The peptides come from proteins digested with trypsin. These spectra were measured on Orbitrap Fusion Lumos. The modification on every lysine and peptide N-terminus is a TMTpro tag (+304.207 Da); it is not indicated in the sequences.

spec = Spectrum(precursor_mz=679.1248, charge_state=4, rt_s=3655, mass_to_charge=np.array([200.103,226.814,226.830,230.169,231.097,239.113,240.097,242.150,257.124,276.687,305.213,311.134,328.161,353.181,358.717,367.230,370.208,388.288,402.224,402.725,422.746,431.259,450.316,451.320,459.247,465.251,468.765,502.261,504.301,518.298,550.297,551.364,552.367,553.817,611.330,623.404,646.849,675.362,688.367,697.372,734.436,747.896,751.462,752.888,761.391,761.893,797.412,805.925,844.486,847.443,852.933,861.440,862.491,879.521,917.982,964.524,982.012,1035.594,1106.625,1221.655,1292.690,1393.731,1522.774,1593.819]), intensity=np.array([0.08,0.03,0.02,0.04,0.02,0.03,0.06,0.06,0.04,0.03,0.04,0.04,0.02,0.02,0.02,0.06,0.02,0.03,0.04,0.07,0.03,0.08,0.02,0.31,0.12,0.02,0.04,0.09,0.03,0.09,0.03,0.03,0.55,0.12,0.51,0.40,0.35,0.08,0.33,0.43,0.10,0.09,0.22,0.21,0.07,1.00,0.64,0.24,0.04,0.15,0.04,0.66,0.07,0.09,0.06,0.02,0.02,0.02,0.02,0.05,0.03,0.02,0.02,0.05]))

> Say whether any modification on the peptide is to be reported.
None to report.

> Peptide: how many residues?
The peptide is 19 residues long.

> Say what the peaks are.
451.320: y1, 552.367: y2, 276.687: y2²⁺, 623.404: y3, 751.462: y4, 879.521: y5, 468.765: b5²⁺, 1035.594: b6, 518.298: b6²⁺, 1106.625: b7, 553.817: b7²⁺, 1221.655: b8, 611.330: b8²⁺, 1292.690: b9, 646.849: b9²⁺, 1393.731: b10, 697.372: b10²⁺, 1522.774: b11, 761.893: b11²⁺, 1593.819: b12, 797.412: b12²⁺, 861.440: b13²⁺, 917.982: b14²⁺, 982.012: b15²⁺, 734.436: y4-NH3, 367.230: y4-H2O²⁺, 862.491: y5-NH3, 431.259: y5-H2O²⁺, 688.367: b10-H2O²⁺, 752.888: b11-H2O²⁺, 852.933: b13-NH3²⁺, 200.103: internal AQ, 231.097: internal TE, 242.150: internal QI, 257.124: internal QQ, 328.161: internal QQA, 370.208: internal QIQ, 305.213: cleaved tag

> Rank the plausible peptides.
  RYTPNVADATEAQIQQATK | very high